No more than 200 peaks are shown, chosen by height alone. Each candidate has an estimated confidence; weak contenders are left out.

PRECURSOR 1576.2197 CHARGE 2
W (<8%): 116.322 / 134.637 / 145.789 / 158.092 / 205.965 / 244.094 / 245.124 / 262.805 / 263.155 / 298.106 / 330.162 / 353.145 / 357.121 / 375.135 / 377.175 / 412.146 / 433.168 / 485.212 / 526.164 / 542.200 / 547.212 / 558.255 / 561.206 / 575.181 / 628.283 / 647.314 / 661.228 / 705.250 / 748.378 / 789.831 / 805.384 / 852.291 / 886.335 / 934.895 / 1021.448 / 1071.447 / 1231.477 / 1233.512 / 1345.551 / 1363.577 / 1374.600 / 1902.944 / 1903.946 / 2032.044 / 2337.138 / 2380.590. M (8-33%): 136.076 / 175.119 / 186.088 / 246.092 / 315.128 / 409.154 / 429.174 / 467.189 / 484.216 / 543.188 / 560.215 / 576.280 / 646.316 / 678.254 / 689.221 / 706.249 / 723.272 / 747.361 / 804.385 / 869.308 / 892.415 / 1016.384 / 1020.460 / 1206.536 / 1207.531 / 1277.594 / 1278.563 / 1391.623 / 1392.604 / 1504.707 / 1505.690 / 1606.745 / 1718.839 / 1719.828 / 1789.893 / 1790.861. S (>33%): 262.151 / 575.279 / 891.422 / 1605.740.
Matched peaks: 175.119 [y1], 262.151 [y2], 377.175 [y3], 575.279 [y5], 646.316 [y6], 747.361 [y7], 804.385 [y8], 891.422 [y9], 1020.460 [y10], 1206.536 [y11], 1277.594 [y12], 1391.623 [y13], 1504.707 [y14], 1605.740 [y15], 1718.839 [y16], 1789.893 [y17], 1902.944 [y18], 186.088 [b2], 315.128 [b3], 429.174 [b4], 560.215 [b5], 723.272 [b6], 886.335 [b7], 245.124 [y2-NH3], 558.255 [y5-NH3], 1374.600 [y13-NH3], 298.106 [b3-NH3], 412.146 [b4-NH3], 542.200 [b5-H2O], 543.188 [b5-NH3], 706.249 [b6-NH3], 869.308 [b7-NH3], 1016.384 [b8-NH3], 1231.477 [b10-H2O], 1345.551 [b11-NH3], 158.092 [a2], 244.094 [EN internal], 246.092 [NM internal], 357.121 [ENM-H2O internal], 375.135 [ENM internal], 409.154 [NMY internal], 136.076 [imm. Y], 263.155 [y2 isotope], 576.280 [y5 isotope], 647.314 [y6 isotope], 805.384 [y8 isotope], 1207.531 [y11 isotope], 1606.745 [y15 isotope], 1903.946 [y18 isotope]
Peptide call: NAENMYYFSELALTLNAWESGTAPTDSR
Confidence in the match: almost certain
Modified residues: none
Matched intensity: 79%
Bond coverage: 23 of 27
Protein match: Oxysterol-binding protein 1 (OSBP, P22059)
Location: 689-716
Measured neutral mass: 3150.425 Da
Residues whose order the peaks leave open: N1-A2, F8-E10, P24-T25

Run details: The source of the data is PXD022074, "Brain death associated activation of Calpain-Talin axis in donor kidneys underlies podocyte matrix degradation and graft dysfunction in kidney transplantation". Derived from Homo sapiens. Experimental condition: run type: fraction series; material: kidney cortex biopsy, pooled; fraction: gel slice 08. The protein sample was treated with trypsin for digestion. The experiment used Q Exactive HF as its mass spectrometer.